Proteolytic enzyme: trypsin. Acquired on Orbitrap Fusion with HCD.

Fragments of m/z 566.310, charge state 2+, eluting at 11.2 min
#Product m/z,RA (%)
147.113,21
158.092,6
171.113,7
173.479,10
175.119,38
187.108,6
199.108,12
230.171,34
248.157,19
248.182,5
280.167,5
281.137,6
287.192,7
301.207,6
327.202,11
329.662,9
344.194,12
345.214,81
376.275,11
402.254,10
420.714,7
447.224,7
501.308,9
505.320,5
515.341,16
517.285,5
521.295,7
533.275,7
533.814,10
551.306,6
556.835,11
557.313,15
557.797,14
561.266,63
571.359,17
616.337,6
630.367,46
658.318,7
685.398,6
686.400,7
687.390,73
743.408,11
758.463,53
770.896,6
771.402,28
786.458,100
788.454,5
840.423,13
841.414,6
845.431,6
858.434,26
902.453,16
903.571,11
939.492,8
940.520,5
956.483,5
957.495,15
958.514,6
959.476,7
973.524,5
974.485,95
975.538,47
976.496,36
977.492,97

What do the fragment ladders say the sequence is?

Precursor m/z 566.310 at 2+ works out to 1130.605 Da neutral mass.

Beginning at water plus a proton (19.018), read the y ions from the C-terminus:
y1 175.119: +156.101 = R
y ion 571.359: +396.240 = an unassigned stretch
y ion 685.398: +114.039 = N
y ion 845.431: +160.033 = C(+57.02)
Last y ion to MH+: 286.18 = G with the terminal +229.16

Starting from a proton (1.007), the b series reads from the N-terminus:
b1 287.192: +286.185 = G with the terminal +229.16
b2 447.224: +160.032 = C(+57.02)
b3 561.266: +114.042 = N
b4 658.318: +97.052 = P
b5 771.402: +113.084 = L/I
b6 858.434: +87.032 = S
b7 957.495: +99.061 = V
Taking water and the last b ion from MH+ leaves 156.11 = R

The assignment is [+229.1629]-GC[+57.0215]NPISVR, and calculation gives its mass as 1130.607 Da. These steps cannot tell L from I.

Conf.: 99%
Marked peaks: 158.092 [y1-17] | 175.119 [y1] | 230.171 [intact tag] | 287.192 [b1] | 344.194 [y3-17] | 447.224 [b2] | 533.275 [a3] | 557.797 [prec-17^2] | 561.266 [b3] | 571.359 [y5] | 658.318 [b4] | 685.398 [y6] | 743.408 [a5] | 771.402 [b5] | 840.423 [b6-18] | 841.414 [b6-17] | 845.431 [y7] | 858.434 [b6] | 939.492 [b7-18] | 957.495 [b7]